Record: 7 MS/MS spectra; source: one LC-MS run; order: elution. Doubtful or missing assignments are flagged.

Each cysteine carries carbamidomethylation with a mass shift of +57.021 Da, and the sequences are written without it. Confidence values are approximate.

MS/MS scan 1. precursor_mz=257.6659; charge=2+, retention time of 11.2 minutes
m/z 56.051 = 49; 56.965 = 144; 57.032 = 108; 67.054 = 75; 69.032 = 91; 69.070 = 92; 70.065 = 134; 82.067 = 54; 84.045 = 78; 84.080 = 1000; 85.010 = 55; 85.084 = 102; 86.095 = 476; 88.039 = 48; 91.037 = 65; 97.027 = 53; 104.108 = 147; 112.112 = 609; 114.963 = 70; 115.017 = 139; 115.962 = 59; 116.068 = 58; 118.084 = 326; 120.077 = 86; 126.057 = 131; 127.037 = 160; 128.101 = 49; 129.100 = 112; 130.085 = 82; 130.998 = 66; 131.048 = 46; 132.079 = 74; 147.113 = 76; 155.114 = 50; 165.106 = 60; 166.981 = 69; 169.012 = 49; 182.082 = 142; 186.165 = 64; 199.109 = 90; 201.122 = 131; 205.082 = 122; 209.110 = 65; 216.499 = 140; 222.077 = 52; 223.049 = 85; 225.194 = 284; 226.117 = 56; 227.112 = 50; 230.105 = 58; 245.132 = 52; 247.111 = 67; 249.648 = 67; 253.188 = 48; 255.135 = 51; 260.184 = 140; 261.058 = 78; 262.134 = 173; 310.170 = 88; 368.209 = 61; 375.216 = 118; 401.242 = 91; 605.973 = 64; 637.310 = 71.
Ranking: unidentified

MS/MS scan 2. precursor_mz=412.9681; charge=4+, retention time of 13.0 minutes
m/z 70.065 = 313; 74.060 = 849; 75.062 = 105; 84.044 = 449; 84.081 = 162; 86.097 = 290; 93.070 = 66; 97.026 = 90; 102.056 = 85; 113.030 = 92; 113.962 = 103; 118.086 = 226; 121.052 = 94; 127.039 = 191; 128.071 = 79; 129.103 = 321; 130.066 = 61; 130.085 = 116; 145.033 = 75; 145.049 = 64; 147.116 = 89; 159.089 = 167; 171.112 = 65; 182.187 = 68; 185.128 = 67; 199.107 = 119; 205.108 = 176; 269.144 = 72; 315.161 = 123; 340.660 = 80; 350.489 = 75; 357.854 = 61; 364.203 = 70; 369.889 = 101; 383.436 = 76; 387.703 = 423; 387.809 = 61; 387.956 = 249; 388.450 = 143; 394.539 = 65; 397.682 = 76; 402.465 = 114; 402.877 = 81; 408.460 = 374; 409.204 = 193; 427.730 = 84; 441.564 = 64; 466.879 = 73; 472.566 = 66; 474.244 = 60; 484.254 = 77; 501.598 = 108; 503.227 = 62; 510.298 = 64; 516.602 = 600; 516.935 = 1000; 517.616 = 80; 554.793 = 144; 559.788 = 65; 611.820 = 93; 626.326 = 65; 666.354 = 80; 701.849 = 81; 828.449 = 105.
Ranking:
* TPEVDKEALEKFDK: 0.90
Modified residues: none
Elemental formula: C73H117N17O26
Calculated mass: 1647.8356 Da
Error: +4.7 ppm
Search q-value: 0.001
Order not fixed by the main ion series: E3-V4, D5-L9, E10-K11, F12-D13
Fragment annotation: 70.07 -> immonium P; 74.06 -> y1++; 84.04 -> immonium E-H2O; 84.08 -> immonium K-NH3; 86.10 -> immonium L/I; 102.06 -> immonium E; 129.10 -> y1-H2O; 130.09 -> y1-NH3; 147.12 -> y1; 171.11 -> a2; 199.11 -> b2; 205.11 -> y3++; 387.70 -> y13++++; 387.96 -> y13++++ iso1; 408.46 -> prec-H2O++++; 409.20 -> y3; 484.25 -> y12+++; 516.60 -> y13+++; 516.94 -> y13+++ iso1; 611.82 -> y10++; 666.35 -> y5

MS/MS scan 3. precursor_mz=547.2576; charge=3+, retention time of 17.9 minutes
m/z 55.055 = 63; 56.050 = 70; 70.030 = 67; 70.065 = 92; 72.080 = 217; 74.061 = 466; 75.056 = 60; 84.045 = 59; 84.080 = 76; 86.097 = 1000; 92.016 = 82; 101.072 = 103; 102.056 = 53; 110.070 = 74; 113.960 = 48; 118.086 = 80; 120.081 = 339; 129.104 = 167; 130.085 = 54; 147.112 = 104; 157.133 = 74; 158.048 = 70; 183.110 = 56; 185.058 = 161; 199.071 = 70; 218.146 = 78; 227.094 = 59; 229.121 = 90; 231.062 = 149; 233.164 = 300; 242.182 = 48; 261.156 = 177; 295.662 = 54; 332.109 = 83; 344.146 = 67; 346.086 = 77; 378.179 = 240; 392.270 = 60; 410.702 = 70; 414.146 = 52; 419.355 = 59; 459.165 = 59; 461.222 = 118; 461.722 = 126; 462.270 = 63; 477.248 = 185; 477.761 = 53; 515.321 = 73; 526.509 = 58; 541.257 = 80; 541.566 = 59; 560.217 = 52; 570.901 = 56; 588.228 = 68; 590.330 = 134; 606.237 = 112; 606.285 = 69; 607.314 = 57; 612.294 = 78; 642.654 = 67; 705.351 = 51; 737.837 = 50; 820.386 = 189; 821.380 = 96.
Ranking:
* FLDDDLTDDIVCAK: 0.99
Modified residues: only the fixed ones
Elemental formula: C70H110N16O27S
Calculated mass: 1638.7447 Da
Error: +3.8 ppm
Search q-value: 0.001
Order not fixed by the main ion series: F1-L2
Fragment annotation: 72.08 -> immonium V; 74.06 -> y1++; 84.08 -> immonium K-NH3; 86.10 -> immonium L/I; 120.08 -> immonium F; 130.09 -> y1-NH3; 147.11 -> y1; 218.15 -> y2; 231.06 -> DD internal; 233.16 -> a2; 261.16 -> b2; 332.11 -> TDD internal; 344.15 -> LDD internal; 346.09 -> DDD internal; 378.18 -> y3; 410.70 -> y7++; 461.22 -> y8++; 461.72 -> y8++ iso1; 477.25 -> y4; 541.26 -> prec-H2O+++; 588.23 -> b5-H2O; 590.33 -> y5; 606.24 -> b5; 705.35 -> y6; 737.84 -> y13-H2O++; 820.39 -> b7

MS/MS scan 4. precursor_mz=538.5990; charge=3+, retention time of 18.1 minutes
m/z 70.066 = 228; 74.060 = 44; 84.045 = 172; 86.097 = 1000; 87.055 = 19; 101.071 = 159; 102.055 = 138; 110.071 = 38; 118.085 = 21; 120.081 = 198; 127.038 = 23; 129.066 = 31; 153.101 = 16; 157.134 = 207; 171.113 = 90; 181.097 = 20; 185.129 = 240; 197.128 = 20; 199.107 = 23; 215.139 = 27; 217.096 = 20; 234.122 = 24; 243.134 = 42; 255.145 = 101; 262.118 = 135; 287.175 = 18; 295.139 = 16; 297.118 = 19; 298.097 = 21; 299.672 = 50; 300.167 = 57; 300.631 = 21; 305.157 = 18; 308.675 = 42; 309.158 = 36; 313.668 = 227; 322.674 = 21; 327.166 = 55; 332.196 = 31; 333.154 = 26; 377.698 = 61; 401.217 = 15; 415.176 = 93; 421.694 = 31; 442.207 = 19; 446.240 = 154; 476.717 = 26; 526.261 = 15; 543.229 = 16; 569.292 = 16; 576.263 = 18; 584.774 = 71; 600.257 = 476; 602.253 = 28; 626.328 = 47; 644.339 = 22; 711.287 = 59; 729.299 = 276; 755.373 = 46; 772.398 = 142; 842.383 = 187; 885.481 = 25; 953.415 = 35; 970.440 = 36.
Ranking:
* LAFNPTQLEGQCHV: 0.99
Modified residues: only the fixed ones
Elemental formula: C70H108N20O22S
Calculated mass: 1612.7668 Da
Error: +5.2 ppm
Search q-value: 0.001
Order not fixed by the main ion series: L1-A2, P5-T6
Fragment annotation: 70.07 -> immonium P; 74.06 -> immonium T; 84.05 -> immonium E-H2O; 86.10 -> immonium L/I; 87.06 -> immonium N; 101.07 -> immonium Q; 102.06 -> immonium E; 110.07 -> immonium H; 118.09 -> y1; 120.08 -> immonium F; 157.13 -> a2; 171.11 -> PT-CO internal; 181.10 -> PT-H2O internal; 185.13 -> b2; 199.11 -> PT internal; 215.14 -> LE-CO internal; 234.12 -> FN-CO internal; 243.13 -> LE internal; 255.15 -> y2; 262.12 -> FN internal; 298.10 -> CH internal; 300.63 -> y5++; 309.16 -> PTQ-H2O internal; 327.17 -> PTQ internal; 332.20 -> b3; 333.15 -> AFN internal; 415.18 -> y3; 421.69 -> y7++; 446.24 -> b4; 476.72 -> y8-H2O++; 526.26 -> b5-NH3; 543.23 -> y4; 569.29 -> PTQLE internal; 576.26 -> y10-NH3++; 584.77 -> y10++; 600.26 -> y5; 626.33 -> b6-H2O; 644.34 -> b6; 711.29 -> y6-H2O; 729.30 -> y6; 755.37 -> b7-NH3; 772.40 -> b7; 842.38 -> y7; 885.48 -> b8; 953.42 -> y8-NH3; 970.44 -> y8

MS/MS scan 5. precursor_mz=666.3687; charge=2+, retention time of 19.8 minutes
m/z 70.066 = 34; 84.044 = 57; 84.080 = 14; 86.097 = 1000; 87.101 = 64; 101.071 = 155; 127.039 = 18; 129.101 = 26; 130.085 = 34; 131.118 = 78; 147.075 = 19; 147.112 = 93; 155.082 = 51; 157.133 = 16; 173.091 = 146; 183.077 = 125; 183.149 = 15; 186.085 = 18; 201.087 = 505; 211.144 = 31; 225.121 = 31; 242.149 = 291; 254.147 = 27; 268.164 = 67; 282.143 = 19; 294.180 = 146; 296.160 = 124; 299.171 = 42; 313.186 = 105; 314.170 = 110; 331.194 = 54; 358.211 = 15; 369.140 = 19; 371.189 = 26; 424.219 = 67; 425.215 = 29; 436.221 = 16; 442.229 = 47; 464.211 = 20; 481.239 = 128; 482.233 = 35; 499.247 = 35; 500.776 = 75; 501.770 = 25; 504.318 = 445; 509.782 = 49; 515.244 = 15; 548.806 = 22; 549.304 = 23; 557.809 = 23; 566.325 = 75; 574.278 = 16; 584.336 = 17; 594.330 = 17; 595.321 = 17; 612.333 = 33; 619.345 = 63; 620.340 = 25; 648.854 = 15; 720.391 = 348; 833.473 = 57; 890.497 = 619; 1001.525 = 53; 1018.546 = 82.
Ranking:
* EALQGITDPLFK: 0.99
Modified residues: none
Elemental formula: C61H98N14O19
Calculated mass: 1330.7133 Da
Error: +7.2 ppm
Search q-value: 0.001
Order not fixed by the main ion series: E1-A2, P9-L10
Fragment annotation: 70.07 -> immonium P; 84.04 -> immonium E-H2O; 84.08 -> immonium K-NH3; 86.10 -> immonium L/I; 87.10 -> immonium L/I iso1; 101.07 -> immonium Q; 129.10 -> y1-H2O; 130.09 -> y1-NH3; 147.11 -> y1; 173.09 -> a2; 183.08 -> b2-H2O; 183.15 -> PL-CO internal; 186.09 -> QG internal; 201.09 -> b2; 211.14 -> PL internal; 242.15 -> LQ internal; 294.18 -> y2; 296.16 -> b3-H2O; 299.17 -> LQG internal; 313.19 -> ALQ internal; 314.17 -> b3; 358.21 -> PLF internal; 424.22 -> b4-H2O; 442.23 -> b4; 481.24 -> b5-H2O; 499.25 -> b5; 500.78 -> y9-H2O++; 504.32 -> y4; 509.78 -> y9++; 557.81 -> y10-NH3++; 566.33 -> y10++; 584.34 -> a6; 594.33 -> b6-H2O; 612.33 -> b6; 619.35 -> y5; 720.39 -> y6; 833.47 -> y7; 890.50 -> y8; 1001.53 -> y9-NH3; 1018.55 -> y9

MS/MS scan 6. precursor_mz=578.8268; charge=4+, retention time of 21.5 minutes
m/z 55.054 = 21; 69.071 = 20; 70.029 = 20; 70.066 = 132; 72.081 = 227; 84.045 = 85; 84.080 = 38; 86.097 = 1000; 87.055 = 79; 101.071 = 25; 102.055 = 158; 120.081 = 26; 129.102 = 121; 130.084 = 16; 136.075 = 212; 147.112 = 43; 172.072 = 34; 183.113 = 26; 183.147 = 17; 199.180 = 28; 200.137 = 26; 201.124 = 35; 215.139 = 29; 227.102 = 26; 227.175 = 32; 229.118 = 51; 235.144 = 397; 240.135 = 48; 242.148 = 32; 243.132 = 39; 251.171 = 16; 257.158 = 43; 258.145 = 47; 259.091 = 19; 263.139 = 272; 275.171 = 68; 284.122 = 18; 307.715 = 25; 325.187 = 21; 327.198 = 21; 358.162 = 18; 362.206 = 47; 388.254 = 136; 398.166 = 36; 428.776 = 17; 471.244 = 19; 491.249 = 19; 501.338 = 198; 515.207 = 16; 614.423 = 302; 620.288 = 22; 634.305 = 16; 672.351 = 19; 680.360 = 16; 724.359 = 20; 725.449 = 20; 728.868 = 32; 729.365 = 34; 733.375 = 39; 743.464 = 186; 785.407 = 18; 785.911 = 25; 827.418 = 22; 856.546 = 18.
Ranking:
* VYVEELKPTPEGNLEILLQK: 0.99
Modified residues: none
Elemental formula: C106H174N24O33
Calculated mass: 2311.2675 Da
Error: +4.6 ppm
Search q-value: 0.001
Order not fixed by the main ion series: V1-Y2, K7-N13
Fragment annotation: 70.07 -> immonium P; 72.08 -> immonium V; 84.05 -> immonium E-H2O; 84.08 -> immonium K-NH3; 86.10 -> immonium L/I; 87.06 -> immonium N; 101.07 -> immonium Q; 102.06 -> immonium E; 129.10 -> y1-H2O; 130.08 -> y1-NH3; 136.08 -> immonium Y; 147.11 -> y1; 172.07 -> GN internal; 199.18 -> IL-CO internal; 201.12 -> VE-CO internal; 215.14 -> EL-CO internal; 227.10 -> PE internal; 227.18 -> IL internal; 229.12 -> VE internal; 235.14 -> a2; 242.15 -> LQ internal; 243.13 -> EL internal; 251.17 -> y4++; 257.16 -> y2-H2O; 258.15 -> y2-NH3; 259.09 -> EE internal; 263.14 -> b2; 275.17 -> y2; 284.12 -> PEG internal; 307.72 -> y5++; 358.16 -> VEE internal; 362.21 -> b3; 388.25 -> y3; 398.17 -> PEGN internal; 428.78 -> y7++; 471.24 -> b8-NH3++; 491.25 -> b4; 501.34 -> y4; 614.42 -> y5; 620.29 -> b5; 725.45 -> y6-H2O; 728.87 -> b13++; 729.37 -> b13++ iso1; 733.38 -> b6; 743.46 -> y6; 785.41 -> b14++; 785.91 -> b14++ iso1; 856.55 -> y7

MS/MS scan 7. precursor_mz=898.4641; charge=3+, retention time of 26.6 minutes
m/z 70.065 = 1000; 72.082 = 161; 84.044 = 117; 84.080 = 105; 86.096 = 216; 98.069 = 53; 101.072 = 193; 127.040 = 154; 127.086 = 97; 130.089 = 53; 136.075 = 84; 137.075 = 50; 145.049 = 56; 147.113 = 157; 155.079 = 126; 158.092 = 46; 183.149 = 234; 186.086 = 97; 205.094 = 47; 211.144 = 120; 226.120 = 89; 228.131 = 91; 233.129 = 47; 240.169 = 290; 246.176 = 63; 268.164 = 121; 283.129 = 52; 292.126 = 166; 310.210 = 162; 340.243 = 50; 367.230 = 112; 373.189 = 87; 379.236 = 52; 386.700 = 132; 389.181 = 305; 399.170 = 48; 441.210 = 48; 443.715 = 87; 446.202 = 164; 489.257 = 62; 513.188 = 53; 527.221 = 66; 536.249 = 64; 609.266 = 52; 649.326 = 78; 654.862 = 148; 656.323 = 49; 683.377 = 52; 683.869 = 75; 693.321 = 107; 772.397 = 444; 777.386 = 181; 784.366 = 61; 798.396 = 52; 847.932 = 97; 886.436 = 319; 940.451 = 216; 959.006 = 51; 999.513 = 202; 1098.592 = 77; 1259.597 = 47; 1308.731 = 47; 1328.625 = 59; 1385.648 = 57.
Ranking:
* FPQYLQYPYQGPIVLNPWDQVK: 0.99
Modified residues: none
Elemental formula: C131H185N29O33
Calculated mass: 2692.3690 Da
Error: +0.6 ppm
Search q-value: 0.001
Order not fixed by the main ion series: F1-Q3, P8-Q10, P12-I13, P17-W18, D19-V21
Fragment annotation: 70.07 -> immonium P; 72.08 -> immonium V; 84.04 -> immonium Q-NH3; 84.08 -> immonium K-NH3; 86.10 -> immonium L/I; 101.07 -> immonium Q; 127.09 -> GP-CO internal; 130.09 -> y1-NH3; 136.08 -> immonium Y; 147.11 -> y1; 155.08 -> GP internal; 158.09 -> QG-CO internal; 183.15 -> PI-CO internal; 186.09 -> QG internal; 211.14 -> PI internal; 226.12 -> PQ internal; 268.16 -> GPI internal; 292.13 -> QY internal; 310.21 -> PIV internal; 367.23 -> GPIV internal; 373.19 -> b3; 386.70 -> y6++; 389.18 -> PQY internal; 446.20 -> PYQG internal; 489.26 -> y4; 527.22 -> PWDQ internal; 536.25 -> b4; 649.33 -> b5; 654.86 -> y11++; 683.38 -> y12++; 772.40 -> y6; 777.39 -> b6; 886.44 -> y7; 940.45 -> b7; 959.01 -> y16++; 999.51 -> y8; 1098.59 -> y9; 1308.73 -> y11; 1328.63 -> b10; 1385.65 -> b11

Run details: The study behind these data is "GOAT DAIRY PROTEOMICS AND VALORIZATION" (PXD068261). Derived from Capra hircus. Sample details: strain: Murciano-Granadina; material: mature milk whey; time: full lactation; method: reversed-phase LC-MS/MS, positive mode, Q-TOF. The digest was prepared with trypsin.